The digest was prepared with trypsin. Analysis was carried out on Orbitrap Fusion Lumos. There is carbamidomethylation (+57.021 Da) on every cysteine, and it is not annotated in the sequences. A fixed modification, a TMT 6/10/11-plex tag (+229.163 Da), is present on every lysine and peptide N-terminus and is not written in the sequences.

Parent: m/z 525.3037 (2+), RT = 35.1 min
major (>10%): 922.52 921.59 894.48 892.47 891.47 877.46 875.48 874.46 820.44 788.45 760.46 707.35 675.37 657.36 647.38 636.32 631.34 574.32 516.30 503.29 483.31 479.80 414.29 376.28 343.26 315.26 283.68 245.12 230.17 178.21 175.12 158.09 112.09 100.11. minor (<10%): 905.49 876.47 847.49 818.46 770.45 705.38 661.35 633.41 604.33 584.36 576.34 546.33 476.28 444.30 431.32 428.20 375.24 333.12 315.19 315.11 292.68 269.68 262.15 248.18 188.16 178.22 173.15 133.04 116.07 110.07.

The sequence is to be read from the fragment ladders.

The neutral mass calculated from the precursor m/z 525.3037 and charge 2+ is 1048.593 Da.

y series, reading in from the C-terminus, initial value water plus a proton (19.018):
y1 175.12: +156.10 = R
y2 262.15: +87.03 = S
y3 375.24: +113.09 = L/I
y4 476.28: +101.04 = T
y5 636.32: +160.04 = C(+57.02)
y6 707.35: +71.03 = A
Between the last y ion and the whole peptide (MH+): 342.25 = L/I with the terminal +229.16

Reading the b ions from the N-terminus, with a proton (1.007) as the start:
b1 343.26: +342.25 = L/I with the terminal +229.16
b2 414.29: +71.03 = A
b3 574.32: +160.03 = C(+57.02)
b4 675.37: +101.05 = T
b5 788.45: +113.08 = L/I
End of the b ladder to MH+ - H2O: 243.14 = a gap that fits R + S (order open)

The peptide LACTLSR is the match, with a theoretical mass of 1048.590 Da. Note that the steps do not separate L from I.

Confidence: 0.99
Fragment ions: [(230.17, "cleaved tag"), (675.37, "b4+"), (175.12, "y1+"), (707.35, "y6+"), (574.32, "b3+"), (343.26, "b1+"), (788.45, "b5+"), (516.30, "precursor-H2O++"), (315.26, "a1+"), (414.29, "b2+"), (245.12, "y2-NH3+"), (158.09, "y1-NH3+"), (647.38, "a4+"), (657.36, "b4-H2O+"), (112.09, "imm(R-NH3)"), (636.32, "y5+"), (760.46, "a5+"), (546.33, "a3+"), (375.24, "y3+"), (262.15, "y2+"), (133.04, "imm(C(cam))"), (770.45, "b5-H2O+"), (315.11, "internal ACT-H2O"), (476.28, "y4+"), (333.12, "internal ACT")]